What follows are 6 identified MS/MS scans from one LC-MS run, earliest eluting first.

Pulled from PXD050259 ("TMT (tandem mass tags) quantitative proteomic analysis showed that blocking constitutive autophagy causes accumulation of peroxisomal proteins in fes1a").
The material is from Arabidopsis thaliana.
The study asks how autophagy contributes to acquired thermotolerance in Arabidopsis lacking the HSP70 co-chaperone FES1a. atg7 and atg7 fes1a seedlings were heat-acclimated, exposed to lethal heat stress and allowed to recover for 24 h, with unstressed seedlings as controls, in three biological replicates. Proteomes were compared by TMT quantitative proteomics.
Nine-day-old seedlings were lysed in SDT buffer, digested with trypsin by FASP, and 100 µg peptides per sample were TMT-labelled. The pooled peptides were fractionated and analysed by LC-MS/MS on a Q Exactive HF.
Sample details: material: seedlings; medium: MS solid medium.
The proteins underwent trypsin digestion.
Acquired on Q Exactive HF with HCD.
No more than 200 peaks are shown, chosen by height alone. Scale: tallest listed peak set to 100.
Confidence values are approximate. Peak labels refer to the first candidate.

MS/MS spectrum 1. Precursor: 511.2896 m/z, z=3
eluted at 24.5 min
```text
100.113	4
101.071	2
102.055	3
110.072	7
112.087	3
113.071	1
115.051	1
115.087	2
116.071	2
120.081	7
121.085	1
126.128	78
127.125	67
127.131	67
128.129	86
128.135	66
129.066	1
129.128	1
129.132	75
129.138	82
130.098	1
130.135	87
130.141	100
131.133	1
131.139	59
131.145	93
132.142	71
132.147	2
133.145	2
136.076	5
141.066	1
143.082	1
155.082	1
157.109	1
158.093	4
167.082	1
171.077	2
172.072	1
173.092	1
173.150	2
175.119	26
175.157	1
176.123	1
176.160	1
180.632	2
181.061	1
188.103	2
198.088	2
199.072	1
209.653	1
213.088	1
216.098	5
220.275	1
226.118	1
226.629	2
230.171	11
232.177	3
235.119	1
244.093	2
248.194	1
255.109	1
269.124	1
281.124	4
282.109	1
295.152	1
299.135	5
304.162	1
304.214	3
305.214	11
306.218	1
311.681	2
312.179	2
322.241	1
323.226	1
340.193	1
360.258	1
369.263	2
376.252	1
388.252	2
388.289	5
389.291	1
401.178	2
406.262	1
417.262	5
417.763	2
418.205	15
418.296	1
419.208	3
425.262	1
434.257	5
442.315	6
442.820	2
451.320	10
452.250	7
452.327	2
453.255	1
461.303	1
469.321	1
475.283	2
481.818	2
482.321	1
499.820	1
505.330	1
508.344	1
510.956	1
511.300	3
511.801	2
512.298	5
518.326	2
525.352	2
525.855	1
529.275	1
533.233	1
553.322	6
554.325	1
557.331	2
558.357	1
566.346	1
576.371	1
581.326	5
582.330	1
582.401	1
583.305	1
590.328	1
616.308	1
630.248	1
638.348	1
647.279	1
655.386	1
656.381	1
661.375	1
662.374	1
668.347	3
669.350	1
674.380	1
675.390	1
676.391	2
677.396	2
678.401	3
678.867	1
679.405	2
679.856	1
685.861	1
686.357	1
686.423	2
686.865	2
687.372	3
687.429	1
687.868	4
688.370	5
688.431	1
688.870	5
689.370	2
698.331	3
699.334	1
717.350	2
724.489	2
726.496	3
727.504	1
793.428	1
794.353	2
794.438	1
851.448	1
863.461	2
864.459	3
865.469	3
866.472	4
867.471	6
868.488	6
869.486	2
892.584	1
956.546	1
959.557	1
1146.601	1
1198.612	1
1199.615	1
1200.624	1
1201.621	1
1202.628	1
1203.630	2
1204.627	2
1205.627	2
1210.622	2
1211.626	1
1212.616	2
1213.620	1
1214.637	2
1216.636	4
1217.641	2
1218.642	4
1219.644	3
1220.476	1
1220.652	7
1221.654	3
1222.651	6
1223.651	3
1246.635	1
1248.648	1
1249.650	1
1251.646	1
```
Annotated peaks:
175.12	y1
304.16	y2
418.21	y3
533.23	y4
647.28	y5
369.26	b1 2+
499.82	b3 2+
557.33	b4 2+
157.11	y1-H2O
158.09	y1-NH3
401.18	y3-NH3
630.25	y5-NH3
510.96	parent 3+
102.06	imm E
112.09	imm R-NH3
120.08	imm F
305.21	whole tag
126.13	reporter ion
127.13	reporter ion
127.13	reporter ion
128.13	reporter ion
128.14	reporter ion
129.13	reporter ion
129.13	reporter ion
129.14	reporter ion
130.14	reporter ion
130.14	reporter ion
131.13	reporter ion
131.14	reporter ion
131.15	reporter ion
132.14	reporter ion
132.15	reporter ion
133.15	reporter ion
121.09	imm F isotope
176.12	y1 isotope
306.22	whole tag isotope
419.21	y3 isotope
Proposed peptide: (+304.21)-K(+304.21)FNDNER picked at isotope +1
Reliability: 95%
Alternatives: n/a
Modifications: a TMTpro tag on the N-terminus and a TMTpro tag on K1; Monoisotopic mass: 1529.8447 Da; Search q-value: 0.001; Residues whose order the peaks leave open: none

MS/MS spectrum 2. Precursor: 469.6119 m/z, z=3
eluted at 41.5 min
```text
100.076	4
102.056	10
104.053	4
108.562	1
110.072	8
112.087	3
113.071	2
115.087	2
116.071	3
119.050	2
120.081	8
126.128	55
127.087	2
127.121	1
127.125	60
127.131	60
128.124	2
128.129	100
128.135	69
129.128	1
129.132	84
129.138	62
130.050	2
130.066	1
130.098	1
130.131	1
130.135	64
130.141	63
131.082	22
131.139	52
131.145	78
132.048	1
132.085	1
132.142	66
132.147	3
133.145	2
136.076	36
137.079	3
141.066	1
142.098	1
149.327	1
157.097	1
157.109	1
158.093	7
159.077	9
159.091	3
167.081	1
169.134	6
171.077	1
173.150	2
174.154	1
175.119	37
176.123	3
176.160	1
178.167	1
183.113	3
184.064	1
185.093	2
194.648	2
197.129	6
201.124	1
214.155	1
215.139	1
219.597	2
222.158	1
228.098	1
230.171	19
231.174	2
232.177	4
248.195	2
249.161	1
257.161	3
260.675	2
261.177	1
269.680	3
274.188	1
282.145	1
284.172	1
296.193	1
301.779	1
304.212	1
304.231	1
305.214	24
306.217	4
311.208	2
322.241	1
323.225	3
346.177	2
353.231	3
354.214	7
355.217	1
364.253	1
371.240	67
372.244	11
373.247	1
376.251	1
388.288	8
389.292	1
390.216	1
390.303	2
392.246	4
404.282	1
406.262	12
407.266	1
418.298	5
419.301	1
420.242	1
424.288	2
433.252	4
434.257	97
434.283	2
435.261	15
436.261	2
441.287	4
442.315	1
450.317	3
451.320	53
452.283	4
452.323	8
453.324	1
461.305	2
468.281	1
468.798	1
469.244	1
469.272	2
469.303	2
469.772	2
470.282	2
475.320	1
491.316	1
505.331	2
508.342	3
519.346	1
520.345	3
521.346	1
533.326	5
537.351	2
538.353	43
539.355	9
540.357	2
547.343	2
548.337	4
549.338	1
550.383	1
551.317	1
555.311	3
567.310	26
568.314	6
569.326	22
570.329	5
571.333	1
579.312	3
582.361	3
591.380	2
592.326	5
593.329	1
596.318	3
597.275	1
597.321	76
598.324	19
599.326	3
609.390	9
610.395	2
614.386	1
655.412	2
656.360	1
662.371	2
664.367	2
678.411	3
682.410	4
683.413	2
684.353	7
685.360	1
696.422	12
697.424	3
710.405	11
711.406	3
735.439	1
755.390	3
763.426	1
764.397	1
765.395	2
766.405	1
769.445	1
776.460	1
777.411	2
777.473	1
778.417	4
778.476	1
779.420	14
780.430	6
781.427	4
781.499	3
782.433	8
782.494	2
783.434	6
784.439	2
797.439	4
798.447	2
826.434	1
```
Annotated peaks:
451.32	y1
538.35	y2
269.68	y2 2+
609.39	y3
696.42	y4
434.26	b1
597.32	b2
710.41	b3
797.44	b4
520.35	y2-H2O
260.68	y2-H2O 2+
591.38	y3-H2O
296.19	y3-H2O 2+
678.41	y4-H2O
579.31	b2-H2O
779.42	b4-H2O
406.26	a1
569.33	a2
682.41	a3
769.45	a4
131.08	int SA-CO
141.07	int SA-H2O
159.08	int SA
183.11	int IS-H2O
201.12	int IS
102.06	imm E
136.08	imm Y
305.21	whole tag
126.13	reporter ion
127.12	reporter ion
127.13	reporter ion
127.13	reporter ion
128.12	reporter ion
128.13	reporter ion
128.14	reporter ion
129.13	reporter ion
129.13	reporter ion
129.14	reporter ion
130.13	reporter ion
130.14	reporter ion
130.14	reporter ion
131.14	reporter ion
131.15	reporter ion
132.14	reporter ion
132.15	reporter ion
133.15	reporter ion
137.08	imm Y isotope
261.18	y2-H2O 2+ isotope
306.22	whole tag isotope
407.27	a1 isotope
435.26	b1 isotope
436.26	b1 2nd isotope
452.32	y1 isotope
453.32	y1 2nd isotope
521.35	y2-H2O isotope
539.36	y2 isotope
540.36	y2 2nd isotope
570.33	a2 isotope
571.33	a2 2nd isotope
598.32	b2 isotope
599.33	b2 2nd isotope
610.40	y3 isotope
683.41	a3 isotope
697.42	y4 isotope
711.41	b3 isotope
780.43	b4-H2O isotope
781.43	b4-H2O 2nd isotope
798.45	b4 isotope
Proposed peptide: (+304.21)-EYISASK(+304.21) picked at isotope +1
Reliability: 99%
Alternatives: n/a
Modifications: a TMTpro tag on the N-terminus and a TMTpro tag on K7; Monoisotopic mass: 1404.8110 Da; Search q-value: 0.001; Residues whose order the peaks leave open: none

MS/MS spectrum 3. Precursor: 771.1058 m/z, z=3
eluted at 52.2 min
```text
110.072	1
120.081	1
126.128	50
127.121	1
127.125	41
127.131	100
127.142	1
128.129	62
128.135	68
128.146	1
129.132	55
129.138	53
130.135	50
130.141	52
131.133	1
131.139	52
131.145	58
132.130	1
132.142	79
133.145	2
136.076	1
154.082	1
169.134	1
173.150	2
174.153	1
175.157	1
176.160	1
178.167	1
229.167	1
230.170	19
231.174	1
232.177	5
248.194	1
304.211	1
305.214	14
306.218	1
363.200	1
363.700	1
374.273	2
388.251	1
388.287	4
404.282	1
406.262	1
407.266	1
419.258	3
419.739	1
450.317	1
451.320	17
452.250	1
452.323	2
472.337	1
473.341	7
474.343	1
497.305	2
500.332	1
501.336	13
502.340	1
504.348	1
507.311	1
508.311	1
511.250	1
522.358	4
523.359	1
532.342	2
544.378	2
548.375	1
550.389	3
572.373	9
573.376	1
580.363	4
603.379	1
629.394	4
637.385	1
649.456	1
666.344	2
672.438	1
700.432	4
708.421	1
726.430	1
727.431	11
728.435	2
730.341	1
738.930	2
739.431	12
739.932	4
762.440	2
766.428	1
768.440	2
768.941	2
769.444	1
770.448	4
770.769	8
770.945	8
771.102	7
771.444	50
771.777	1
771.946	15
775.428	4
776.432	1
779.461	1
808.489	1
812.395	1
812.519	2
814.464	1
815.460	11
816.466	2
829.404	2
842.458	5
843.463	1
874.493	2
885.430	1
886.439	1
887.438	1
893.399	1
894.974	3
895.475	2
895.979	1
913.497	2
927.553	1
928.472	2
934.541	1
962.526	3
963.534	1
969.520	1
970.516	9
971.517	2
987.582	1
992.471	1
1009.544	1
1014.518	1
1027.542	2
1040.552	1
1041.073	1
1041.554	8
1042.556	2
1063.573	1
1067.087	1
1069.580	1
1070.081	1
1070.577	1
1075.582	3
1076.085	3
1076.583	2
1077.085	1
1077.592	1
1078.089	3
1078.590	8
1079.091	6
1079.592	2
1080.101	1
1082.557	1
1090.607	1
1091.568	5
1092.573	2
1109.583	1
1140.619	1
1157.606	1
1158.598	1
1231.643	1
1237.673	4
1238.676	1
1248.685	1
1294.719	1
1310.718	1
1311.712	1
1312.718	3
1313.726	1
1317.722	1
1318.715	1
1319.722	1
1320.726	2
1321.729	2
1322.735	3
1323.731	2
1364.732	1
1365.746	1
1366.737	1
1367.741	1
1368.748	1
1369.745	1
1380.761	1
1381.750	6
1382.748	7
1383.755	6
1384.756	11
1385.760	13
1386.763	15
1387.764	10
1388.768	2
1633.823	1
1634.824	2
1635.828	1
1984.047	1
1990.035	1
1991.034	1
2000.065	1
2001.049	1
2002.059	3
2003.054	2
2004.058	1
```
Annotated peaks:
451.32	y1
522.36	y2
637.39	y3
708.42	y4
779.46	y5
1009.54	y7
768.44	y12 2+
419.26	b1
532.34	b2
603.38	b3
775.43	b5
874.49	b6
987.58	b7
766.43	b12 2+
894.97	b15 2+
1248.69	y9-H2O
1385.76	b11-NH3
504.35	a2
770.77	parent 3+
305.21	whole tag
126.13	reporter ion
127.12	reporter ion
127.13	reporter ion
127.13	reporter ion
128.13	reporter ion
128.14	reporter ion
129.13	reporter ion
129.14	reporter ion
130.14	reporter ion
130.14	reporter ion
131.13	reporter ion
131.14	reporter ion
131.15	reporter ion
132.14	reporter ion
133.15	reporter ion
306.22	whole tag isotope
452.32	y1 isotope
523.36	y2 isotope
768.94	y12 2+ isotope
769.44	y12 2+ 2nd isotope
771.10	parent 3+ isotope
776.43	b5 isotope
895.48	b15 2+ isotope
895.98	b15 2+ 2nd isotope
1386.76	b11-NH3 isotope
1387.76	b11-NH3 2nd isotope
1388.77	b11-NH3 3rd isotope
Proposed peptide: (+304.21)-NLAGDVIGTRTEAADAK(+304.21) picked at isotope +1
Reliability: 99%
Alternatives: n/a
Modifications: a TMTpro tag on the N-terminus and a TMTpro tag on K17; Monoisotopic mass: 2309.2836 Da; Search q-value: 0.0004; Residues whose order the peaks leave open: G4-D5, G8-R10, T11-E12

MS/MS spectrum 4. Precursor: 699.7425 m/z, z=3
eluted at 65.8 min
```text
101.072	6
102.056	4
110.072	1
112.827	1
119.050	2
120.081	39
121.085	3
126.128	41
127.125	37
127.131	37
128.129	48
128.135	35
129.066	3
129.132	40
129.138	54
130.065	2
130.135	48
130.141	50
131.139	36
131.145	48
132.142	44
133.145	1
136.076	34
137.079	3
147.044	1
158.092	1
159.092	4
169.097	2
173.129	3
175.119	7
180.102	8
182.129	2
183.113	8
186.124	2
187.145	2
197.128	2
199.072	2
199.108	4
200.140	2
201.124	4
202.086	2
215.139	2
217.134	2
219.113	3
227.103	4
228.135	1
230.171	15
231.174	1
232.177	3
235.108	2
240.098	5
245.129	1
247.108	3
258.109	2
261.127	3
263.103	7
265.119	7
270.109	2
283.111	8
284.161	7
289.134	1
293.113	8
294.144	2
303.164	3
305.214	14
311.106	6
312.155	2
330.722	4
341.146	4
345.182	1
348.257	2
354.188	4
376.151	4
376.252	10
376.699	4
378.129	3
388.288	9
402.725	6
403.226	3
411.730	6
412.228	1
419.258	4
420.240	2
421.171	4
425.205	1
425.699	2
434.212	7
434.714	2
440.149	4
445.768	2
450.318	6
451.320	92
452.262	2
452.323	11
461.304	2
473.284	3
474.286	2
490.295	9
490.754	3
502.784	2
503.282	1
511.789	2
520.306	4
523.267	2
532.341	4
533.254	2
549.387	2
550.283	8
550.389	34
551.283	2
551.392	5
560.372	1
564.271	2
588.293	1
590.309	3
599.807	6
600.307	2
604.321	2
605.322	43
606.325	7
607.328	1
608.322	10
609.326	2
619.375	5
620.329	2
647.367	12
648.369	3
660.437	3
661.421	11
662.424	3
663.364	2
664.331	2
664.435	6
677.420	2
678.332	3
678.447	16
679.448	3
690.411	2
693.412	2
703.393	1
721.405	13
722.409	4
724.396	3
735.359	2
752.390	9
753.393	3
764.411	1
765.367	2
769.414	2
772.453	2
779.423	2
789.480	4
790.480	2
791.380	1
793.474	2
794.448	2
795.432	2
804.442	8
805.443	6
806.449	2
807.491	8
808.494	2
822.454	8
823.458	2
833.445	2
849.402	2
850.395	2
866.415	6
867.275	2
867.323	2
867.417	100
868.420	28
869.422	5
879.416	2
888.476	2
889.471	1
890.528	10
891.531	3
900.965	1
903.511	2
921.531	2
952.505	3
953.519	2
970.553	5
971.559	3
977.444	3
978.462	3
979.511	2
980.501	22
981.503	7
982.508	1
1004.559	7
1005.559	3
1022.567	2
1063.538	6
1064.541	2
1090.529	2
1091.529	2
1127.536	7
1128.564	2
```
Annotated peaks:
451.32	y1
550.39	y2
664.44	y3
793.47	y4
890.53	y5
445.77	y5 2+
420.24	b1
608.32	b3
721.41	b4
822.45	b5
921.53	b6
1022.57	b7
590.31	b3-H2O
703.39	b4-H2O
804.44	b5-H2O
903.51	b6-H2O
1004.56	b7-H2O
693.41	parent-H2O 3+
341.15	int PEN
102.06	imm E
305.21	whole tag
126.13	reporter ion
127.13	reporter ion
127.13	reporter ion
128.13	reporter ion
128.14	reporter ion
129.13	reporter ion
129.14	reporter ion
130.14	reporter ion
130.14	reporter ion
131.14	reporter ion
131.15	reporter ion
132.14	reporter ion
133.15	reporter ion
452.32	y1 isotope
551.39	y2 isotope
609.33	b3 isotope
722.41	b4 isotope
805.44	b5-H2O isotope
806.45	b5-H2O 2nd isotope
823.46	b5 isotope
891.53	y5 isotope
1005.56	b7-H2O isotope
Proposed peptide: (+304.21)-DSTITVTLAPENVK(+304.21) picked at isotope +1
Reliability: 99%
Alternatives: n/a
Modifications: a TMTpro tag on the N-terminus and a TMTpro tag on K14; Monoisotopic mass: 2095.2022 Da; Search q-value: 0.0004; Residues whose order the peaks leave open: S2-T3, L8-A9

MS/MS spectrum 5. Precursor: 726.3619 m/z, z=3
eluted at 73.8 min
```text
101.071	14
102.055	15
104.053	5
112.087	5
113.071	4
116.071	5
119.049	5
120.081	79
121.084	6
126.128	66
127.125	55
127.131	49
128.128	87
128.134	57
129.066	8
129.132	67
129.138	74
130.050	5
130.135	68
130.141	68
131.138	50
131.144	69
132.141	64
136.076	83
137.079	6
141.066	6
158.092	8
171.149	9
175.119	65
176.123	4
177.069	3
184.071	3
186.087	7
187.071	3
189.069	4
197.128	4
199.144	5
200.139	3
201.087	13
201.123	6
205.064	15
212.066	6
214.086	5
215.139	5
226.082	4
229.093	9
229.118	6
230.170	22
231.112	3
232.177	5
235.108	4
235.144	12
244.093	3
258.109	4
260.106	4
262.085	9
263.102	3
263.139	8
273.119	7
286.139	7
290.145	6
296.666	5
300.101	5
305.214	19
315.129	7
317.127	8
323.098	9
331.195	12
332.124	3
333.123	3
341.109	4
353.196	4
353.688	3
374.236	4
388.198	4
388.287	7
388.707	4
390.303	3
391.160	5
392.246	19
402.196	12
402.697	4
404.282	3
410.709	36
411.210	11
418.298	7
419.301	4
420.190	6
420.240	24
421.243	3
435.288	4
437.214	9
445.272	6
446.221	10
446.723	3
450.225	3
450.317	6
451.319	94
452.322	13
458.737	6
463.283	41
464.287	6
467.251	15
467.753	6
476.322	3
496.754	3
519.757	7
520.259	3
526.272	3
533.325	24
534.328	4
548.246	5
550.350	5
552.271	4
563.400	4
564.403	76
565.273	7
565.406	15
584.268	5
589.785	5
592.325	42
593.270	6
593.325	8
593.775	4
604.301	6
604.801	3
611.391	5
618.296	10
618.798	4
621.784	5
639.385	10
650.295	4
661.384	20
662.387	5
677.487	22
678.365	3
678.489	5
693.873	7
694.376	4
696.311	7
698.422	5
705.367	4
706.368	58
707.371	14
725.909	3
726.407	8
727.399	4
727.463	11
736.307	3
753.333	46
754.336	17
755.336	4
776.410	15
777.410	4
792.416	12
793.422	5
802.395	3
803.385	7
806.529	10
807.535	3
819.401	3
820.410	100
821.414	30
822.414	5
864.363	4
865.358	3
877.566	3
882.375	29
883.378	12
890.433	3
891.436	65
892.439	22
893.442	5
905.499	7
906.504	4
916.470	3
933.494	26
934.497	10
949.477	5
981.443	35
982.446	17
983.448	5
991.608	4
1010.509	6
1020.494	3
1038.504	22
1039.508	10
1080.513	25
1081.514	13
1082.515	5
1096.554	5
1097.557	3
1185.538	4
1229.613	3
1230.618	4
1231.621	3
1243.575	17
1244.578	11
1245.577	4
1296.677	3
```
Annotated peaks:
175.12	y1
290.15	y2
437.21	y3
565.27	y4
696.31	y5
753.33	y6
882.38	y7
981.44	y8
1080.51	y9
1243.58	y10
392.25	b1
463.28	b2
592.33	b3
706.37	b4
820.41	b5
933.49	b6
1096.55	b7
158.09	y1-NH3
273.12	y2-NH3
420.19	y3-NH3
548.25	y4-NH3
736.31	y6-NH3
864.36	y7-H2O
445.27	b2-H2O
802.40	b5-H2O
803.39	b5-NH3
916.47	b6-NH3
435.29	a2
792.42	a5
905.50	a6
171.15	int VV-CO
187.07	int EG
189.07	int GM
199.14	int VV
201.09	int AE
201.12	int VE-CO
226.08	int EN-H2O
229.09	int NN
229.12	int VE
235.11	int FD-CO
235.14	int YV-CO
244.09	int EN
260.11	int MQ
263.10	int FD
263.14	int YV
286.14	int VEG
315.13	int AEN
317.13	int GMQ
391.16	int QFD
101.07	imm Q
102.06	imm E
104.05	imm M
112.09	imm R-NH3
120.08	imm F
136.08	imm Y
305.21	whole tag
126.13	reporter ion
127.13	reporter ion
127.13	reporter ion
128.13	reporter ion
128.13	reporter ion
129.13	reporter ion
129.14	reporter ion
130.14	reporter ion
130.14	reporter ion
131.14	reporter ion
131.14	reporter ion
132.14	reporter ion
121.08	imm F isotope
137.08	imm Y isotope
176.12	y1 isotope
464.29	b2 isotope
593.33	b3 isotope
707.37	b4 isotope
754.34	y6 isotope
755.34	y6 2nd isotope
793.42	a5 isotope
821.41	b5 isotope
822.41	b5 2nd isotope
865.36	y7-H2O isotope
883.38	y7 isotope
906.50	a6 isotope
934.50	b6 isotope
982.45	y8 isotope
983.45	y8 2nd isotope
1081.51	y9 isotope
1082.52	y9 2nd isotope
1097.56	b7 isotope
1244.58	y10 isotope
1245.58	y10 2nd isotope
Proposed peptide: (+304.21)-SAENNLYVVEGMQFDR picked at isotope +1
Reliability: 99%
Alternatives: n/a
Modifications: a TMTpro tag on the N-terminus; Monoisotopic mass: 2175.0591 Da; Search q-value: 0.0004; Residues whose order the peaks leave open: none

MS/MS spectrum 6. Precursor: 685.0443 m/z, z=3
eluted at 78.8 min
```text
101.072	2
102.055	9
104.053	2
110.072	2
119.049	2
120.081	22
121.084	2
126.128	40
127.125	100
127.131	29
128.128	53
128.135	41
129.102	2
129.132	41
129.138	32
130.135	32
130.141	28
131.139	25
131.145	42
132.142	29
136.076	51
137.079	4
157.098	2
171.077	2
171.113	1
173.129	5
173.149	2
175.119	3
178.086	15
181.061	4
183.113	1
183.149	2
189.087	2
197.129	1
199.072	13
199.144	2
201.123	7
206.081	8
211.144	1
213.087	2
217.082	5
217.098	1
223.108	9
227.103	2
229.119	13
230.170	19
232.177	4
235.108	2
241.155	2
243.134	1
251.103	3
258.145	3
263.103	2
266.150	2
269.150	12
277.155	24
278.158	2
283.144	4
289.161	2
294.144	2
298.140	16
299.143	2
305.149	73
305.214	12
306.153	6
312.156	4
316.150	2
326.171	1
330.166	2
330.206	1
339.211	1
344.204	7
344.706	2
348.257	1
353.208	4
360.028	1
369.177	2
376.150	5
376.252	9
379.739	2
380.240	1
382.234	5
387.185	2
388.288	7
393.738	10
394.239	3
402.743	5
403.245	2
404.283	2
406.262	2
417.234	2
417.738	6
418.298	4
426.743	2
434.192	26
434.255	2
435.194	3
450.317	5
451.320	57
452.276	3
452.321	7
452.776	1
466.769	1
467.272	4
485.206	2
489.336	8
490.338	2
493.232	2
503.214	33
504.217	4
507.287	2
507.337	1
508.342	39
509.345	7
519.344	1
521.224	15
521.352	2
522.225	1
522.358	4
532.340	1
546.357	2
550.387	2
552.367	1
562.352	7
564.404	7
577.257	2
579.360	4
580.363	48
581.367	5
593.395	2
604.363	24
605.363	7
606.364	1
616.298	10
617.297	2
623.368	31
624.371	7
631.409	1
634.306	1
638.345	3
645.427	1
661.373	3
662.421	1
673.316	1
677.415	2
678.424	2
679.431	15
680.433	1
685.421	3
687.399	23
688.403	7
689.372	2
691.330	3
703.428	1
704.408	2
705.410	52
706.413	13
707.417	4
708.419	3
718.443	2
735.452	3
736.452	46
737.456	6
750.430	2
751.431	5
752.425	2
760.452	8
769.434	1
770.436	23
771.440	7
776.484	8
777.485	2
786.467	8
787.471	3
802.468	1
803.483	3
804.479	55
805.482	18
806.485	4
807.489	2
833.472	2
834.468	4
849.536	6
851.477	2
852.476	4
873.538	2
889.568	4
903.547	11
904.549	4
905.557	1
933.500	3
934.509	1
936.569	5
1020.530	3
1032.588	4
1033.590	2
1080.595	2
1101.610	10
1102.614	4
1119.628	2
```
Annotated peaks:
451.32	y1
508.34	y2
623.37	y3
770.44	y4
933.50	y5
1020.53	y6
376.25	b1
489.34	b2
604.36	b3
705.41	b4
804.48	b5
903.55	b6
1032.59	b7
1119.63	b8
752.43	y4-H2O
687.40	b4-H2O
786.47	b5-H2O
1101.61	b8-H2O
348.26	a1
677.42	a4
776.48	a5
173.13	int TV-CO
183.11	int TV-H2O
189.09	int DT-CO
199.07	int DT-H2O
199.14	int VV
201.12	int TV
217.08	int DT
223.11	int SY-CO
229.12	int LD
235.11	int FD-CO
251.10	int SY
263.10	int FD
298.14	int DTV-H2O
312.16	int LDT-H2O
316.15	int DTV
330.17	int LDT
102.06	imm E
120.08	imm F
136.08	imm Y
305.21	whole tag
126.13	reporter ion
127.13	reporter ion
127.13	reporter ion
128.13	reporter ion
128.14	reporter ion
129.13	reporter ion
129.14	reporter ion
130.14	reporter ion
130.14	reporter ion
131.14	reporter ion
131.15	reporter ion
132.14	reporter ion
121.08	imm F isotope
137.08	imm Y isotope
299.14	int DTV-H2O isotope
452.32	y1 isotope
490.34	b2 isotope
509.35	y2 isotope
605.36	b3 isotope
606.36	b3 2nd isotope
624.37	y3 isotope
678.42	a4 isotope
688.40	b4-H2O isotope
706.41	b4 isotope
707.42	b4 2nd isotope
708.42	b4 3rd isotope
771.44	y4 isotope
777.49	a5 isotope
787.47	b5-H2O isotope
805.48	b5 isotope
806.49	b5 2nd isotope
807.49	b5 3rd isotope
904.55	b6 isotope
905.56	b6 2nd isotope
934.51	y5 isotope
1033.59	b7 isotope
1102.61	b8-H2O isotope
Proposed peptide: (+304.21)-ALDTVVESYFDGK(+304.21) picked at isotope +1
Reliability: 99%
Alternatives: n/a
Modifications: a TMTpro tag on the N-terminus and a TMTpro tag on K13; Monoisotopic mass: 2051.1072 Da; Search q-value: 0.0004; Residues whose order the peaks leave open: none